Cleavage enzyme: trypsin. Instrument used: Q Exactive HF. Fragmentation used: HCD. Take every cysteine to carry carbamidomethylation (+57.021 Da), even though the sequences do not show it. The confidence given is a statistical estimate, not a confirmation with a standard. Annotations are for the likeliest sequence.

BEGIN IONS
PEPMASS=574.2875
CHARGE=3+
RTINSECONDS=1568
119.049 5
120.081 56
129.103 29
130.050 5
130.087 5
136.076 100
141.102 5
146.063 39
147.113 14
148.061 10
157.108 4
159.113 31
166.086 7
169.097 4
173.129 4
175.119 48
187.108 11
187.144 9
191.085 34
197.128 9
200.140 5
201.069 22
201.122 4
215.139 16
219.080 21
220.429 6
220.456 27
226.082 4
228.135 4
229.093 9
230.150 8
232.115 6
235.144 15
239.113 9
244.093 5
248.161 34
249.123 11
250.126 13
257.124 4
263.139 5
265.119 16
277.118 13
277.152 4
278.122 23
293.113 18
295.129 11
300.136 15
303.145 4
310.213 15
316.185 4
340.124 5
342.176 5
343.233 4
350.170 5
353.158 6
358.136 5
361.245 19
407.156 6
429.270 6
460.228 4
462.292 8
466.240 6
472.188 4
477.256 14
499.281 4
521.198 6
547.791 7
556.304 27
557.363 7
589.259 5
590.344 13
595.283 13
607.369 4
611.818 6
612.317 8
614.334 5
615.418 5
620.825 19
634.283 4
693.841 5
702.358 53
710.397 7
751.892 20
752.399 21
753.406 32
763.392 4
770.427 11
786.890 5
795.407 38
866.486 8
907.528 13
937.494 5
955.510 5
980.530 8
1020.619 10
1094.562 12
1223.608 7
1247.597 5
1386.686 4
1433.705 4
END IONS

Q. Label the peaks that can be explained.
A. y1 +R (175.12) | y4 +IYR (607.37) | y5 +Y (770.43) | y7^2 +NI (499.28) | y8^2 +N (556.30) | y9^2 +E (620.83) | y10^2 +Y (702.36) | y11^2 +V (751.89) | y12^2 +S (795.41) | b2 +MS (219.08) | y1-18 (157.11) | y3-17 (477.26) | y4-17 (590.34) | y5-17 (753.41) | y6-17 (866.49) | y7-17 (980.53) | y8-17^2 (547.79) | y9-17 (1223.61) | y9-18^2 (611.82) | y9-17^2 (612.32) | y10-17 (1386.69) | y10-17^2 (693.84) | y12-17^2 (786.89) | b2-18 (201.07) | b3-18 (300.14) | a2 (191.09) | SV-28 internal (159.11) | SV-18 internal (169.10) | SV internal (187.11) | NI-28 internal (200.14) | EN-18 internal (226.08) | NI internal (228.14) | NN internal (229.09) | VY-28 internal (235.14) | EN internal (244.09) | VY internal (263.14) | YE-28 internal (265.12) | YE internal (293.11) | ENN-18 internal (340.12) | NNI internal (342.18) | SVY internal (350.17) | ENN internal (358.14) | YEN internal (407.16) | YENN internal (521.20) | imm. Y (136.08) | y11^2 13C (752.40)

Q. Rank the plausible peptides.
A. MSVYENNIYIYRR
Confidence: 0.99

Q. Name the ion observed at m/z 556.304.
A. m/z 556.304 is y8^2: the last 8 residues (NNIYIYRR), charge 2+.

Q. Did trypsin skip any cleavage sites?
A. Yes; the enzyme missed 1, after R12.

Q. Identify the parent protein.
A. Serine/threonine protein kinase VPS15, putative (PF3D7_0823000, Q8IB64), residues 104 to 116.

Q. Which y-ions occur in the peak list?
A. y1, y4, y5, y7, y8, y9, y10, y11 and y12.